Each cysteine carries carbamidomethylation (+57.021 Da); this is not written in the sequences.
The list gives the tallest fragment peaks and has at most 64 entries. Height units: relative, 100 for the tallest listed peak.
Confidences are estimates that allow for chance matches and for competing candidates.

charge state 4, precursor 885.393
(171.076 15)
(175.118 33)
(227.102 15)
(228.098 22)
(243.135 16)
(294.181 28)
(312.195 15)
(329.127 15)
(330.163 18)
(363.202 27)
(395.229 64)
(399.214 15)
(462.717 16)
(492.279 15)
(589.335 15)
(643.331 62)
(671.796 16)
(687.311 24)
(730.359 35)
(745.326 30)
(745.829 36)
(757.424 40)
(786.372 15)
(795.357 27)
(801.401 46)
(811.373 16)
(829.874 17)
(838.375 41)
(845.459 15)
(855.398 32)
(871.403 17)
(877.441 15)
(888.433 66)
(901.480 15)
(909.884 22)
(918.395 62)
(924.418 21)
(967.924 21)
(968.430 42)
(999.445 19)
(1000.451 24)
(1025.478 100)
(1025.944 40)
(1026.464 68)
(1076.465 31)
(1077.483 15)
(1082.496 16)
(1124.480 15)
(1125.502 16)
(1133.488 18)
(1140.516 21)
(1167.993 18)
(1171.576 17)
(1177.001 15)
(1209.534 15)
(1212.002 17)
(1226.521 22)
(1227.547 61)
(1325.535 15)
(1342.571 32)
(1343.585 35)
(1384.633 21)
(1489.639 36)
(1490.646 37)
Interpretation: T(+79.97)PLTPPPASGTSSNTDVCSVFDSDHSASPFHSR (65%); else TPLT(+79.97)PPPASGTSSNTDVCSVFDSDHSASPFHSR (25%)
Too few site-determining ions to place the modification firmly.
Identified fragments (first sequence):
1025.478  y9
888.433  y8
395.229  b4-H3PO4
643.331  y5
918.395  y16²⁺
1227.547  y11
801.401  y7
968.430  y17²⁺ isotope
838.375  y15²⁺
757.424  b8-H3PO4
1490.646  b15 isotope
1489.639  b15
745.829  y13²⁺ isotope
1343.585  y12 isotope
730.359  y6
175.118  y1
1342.571  y12
855.398  b8
745.326  y13²⁺
294.181  b3-H3PO4
363.202  int(PPPA)
687.311  b6
1000.451  b10 isotope
909.884  y16-NH3²⁺
967.924  y17²⁺
1140.516  y10
924.418  b9-H2O
999.445  b10
1167.993  y21-NH3²⁺
871.403  y8-NH3
829.874  y15-NH3²⁺
671.796  y12²⁺
1082.496  b11-H2O
1124.480  y20-NH3²⁺
901.480  b10-H3PO4
1325.535  y12-NH3
492.279  b5-H3PO4
589.335  b6-H3PO4
1209.534  y11-H2O
399.214  y3

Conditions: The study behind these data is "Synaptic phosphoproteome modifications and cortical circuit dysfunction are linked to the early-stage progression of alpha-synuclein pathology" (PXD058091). The sample was taken from Mus musculus. Sample conditions: strain: C57; material: sensorimotor cortex homogenate; treatment: monomeric alpha-synuclein (control); time: 3 months post-injection; extract: phosphopeptide enrichment (PolyMAC). Protease: trypsin. The instrument in this experiment was Orbitrap Fusion Lumos; ions were fragmented by HCD.